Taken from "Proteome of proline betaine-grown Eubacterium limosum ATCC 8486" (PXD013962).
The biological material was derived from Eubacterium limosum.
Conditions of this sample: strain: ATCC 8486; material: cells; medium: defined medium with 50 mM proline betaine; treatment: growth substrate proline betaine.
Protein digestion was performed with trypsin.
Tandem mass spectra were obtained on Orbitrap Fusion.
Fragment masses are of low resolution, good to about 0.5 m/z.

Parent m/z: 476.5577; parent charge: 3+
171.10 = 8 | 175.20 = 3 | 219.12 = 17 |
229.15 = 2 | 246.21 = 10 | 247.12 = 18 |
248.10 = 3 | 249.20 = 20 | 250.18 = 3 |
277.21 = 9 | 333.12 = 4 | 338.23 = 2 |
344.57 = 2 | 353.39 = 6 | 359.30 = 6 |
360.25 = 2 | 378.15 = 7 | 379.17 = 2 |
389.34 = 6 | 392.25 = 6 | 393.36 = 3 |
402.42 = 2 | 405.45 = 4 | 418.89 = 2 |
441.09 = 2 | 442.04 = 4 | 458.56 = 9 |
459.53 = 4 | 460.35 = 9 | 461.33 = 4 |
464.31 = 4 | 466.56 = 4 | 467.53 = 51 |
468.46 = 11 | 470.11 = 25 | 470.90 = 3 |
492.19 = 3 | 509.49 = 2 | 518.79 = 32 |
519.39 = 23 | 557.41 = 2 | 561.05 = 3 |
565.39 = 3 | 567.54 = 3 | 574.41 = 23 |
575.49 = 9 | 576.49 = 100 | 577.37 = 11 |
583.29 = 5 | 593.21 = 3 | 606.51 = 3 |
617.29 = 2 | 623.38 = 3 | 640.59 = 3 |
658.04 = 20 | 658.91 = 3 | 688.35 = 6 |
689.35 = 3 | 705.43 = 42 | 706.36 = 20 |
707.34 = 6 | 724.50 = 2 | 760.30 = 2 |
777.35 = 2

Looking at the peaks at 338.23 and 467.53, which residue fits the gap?
Peak-to-peak difference 129.30; matches glutamate (E), residue mass 129.04.

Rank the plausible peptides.
LYDPSFTHEYR
Estimated confidence: firm
Not ruled out: none found

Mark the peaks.
y1 = 175.20; a2 = 249.20; b2 = 277.21; y2 = 338.23; b3 = 392.25; y3 = 467.53; y3 13C = 468.46; y7^2 = 470.11; y8^2 = 518.79; y9^2 = 576.49; y10^2 = 658.04; y5 = 705.43; y5 13C = 706.36

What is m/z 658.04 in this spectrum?
Ion y10^2 is the peak at m/z 658.04: the last 10 residues (YDPSFTHEYR), charge 2+.

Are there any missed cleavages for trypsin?
No missed sites.

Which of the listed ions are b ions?
b2 and b3.

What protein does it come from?
Precorrin-4 C(11)-methyltransferase (cobM, A0AAC9QUW2), residues 239 to 249; it is shared, with other genes numbering 1.